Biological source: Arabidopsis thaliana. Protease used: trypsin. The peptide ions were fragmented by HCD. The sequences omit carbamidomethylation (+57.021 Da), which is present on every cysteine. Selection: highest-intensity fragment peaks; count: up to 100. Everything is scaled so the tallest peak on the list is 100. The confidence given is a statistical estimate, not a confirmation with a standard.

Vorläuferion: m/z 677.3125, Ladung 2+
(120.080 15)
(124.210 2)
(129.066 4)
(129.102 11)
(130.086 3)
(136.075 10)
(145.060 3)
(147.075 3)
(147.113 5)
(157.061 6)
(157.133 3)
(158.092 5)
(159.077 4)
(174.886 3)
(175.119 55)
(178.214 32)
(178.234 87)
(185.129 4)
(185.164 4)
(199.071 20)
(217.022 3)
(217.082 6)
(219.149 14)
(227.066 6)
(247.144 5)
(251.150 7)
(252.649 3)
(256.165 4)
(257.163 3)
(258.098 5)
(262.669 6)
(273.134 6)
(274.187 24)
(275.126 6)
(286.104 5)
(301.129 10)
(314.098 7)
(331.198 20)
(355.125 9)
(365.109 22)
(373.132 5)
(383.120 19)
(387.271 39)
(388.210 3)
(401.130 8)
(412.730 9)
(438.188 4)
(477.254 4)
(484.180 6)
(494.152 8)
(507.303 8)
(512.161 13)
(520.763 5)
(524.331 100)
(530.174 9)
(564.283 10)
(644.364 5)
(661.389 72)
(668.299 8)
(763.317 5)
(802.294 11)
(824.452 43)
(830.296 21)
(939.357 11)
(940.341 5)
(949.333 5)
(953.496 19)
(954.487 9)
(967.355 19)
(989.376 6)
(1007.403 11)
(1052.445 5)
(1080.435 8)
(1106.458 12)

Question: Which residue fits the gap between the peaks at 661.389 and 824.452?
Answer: The spacing comes out at 163.063. That corresponds to tyrosine (Y), residue mass 163.063.

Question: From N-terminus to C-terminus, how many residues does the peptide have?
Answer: The peptide has 11 residues.

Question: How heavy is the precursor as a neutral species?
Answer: 1352.610 Da, the result of (m/z minus 1.00728) times 2.

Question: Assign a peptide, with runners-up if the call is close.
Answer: [-17.0265]-QDSSEYHHLVR (prob. 0.99)

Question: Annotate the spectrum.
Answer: 136.075: imm. Y, 158.092: y1-17, 175.119: y1, 199.071: a2, 217.082: internal-SE, 227.066: b2, 251.150: internal-HL, 257.163: y2-17, 273.134: internal-YH-28, 274.187: y2, 275.126: internal-HH, 286.104: a3, 301.129: internal-YH, 314.098: b3, 331.198: y5^2, 373.132: a4, 383.120: b4-18, 387.271: y3, 388.210: internal-HHL, 401.130: b4, 412.730: y6^2, 438.188: internal-YHH, 477.254: y7^2, 484.180: b8^2, 507.303: y4-17, 512.161: b5-18, 520.763: y8^2, 524.331: y4, 530.174: b5, 564.283: y9^2, 644.364: y5-17, 661.389: y5, 824.452: y6, 830.296: b7, 939.357: a8, 953.496: y7, 967.355: b8, 1052.445: a9, 1080.435: b9

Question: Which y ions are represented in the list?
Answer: y1, y2, y3, y4, y5, y6, y7, y8 and y9.

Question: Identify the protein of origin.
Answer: Serine/threonine-protein kinase TOUSLED (TOUSLED, Q39238), residues 221 to 231 (shared; other genes: 1).

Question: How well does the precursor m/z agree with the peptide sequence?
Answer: The calculated value is m/z 677.3127, and the resulting error is -0.4 ppm.

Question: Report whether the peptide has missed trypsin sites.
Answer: No missed sites.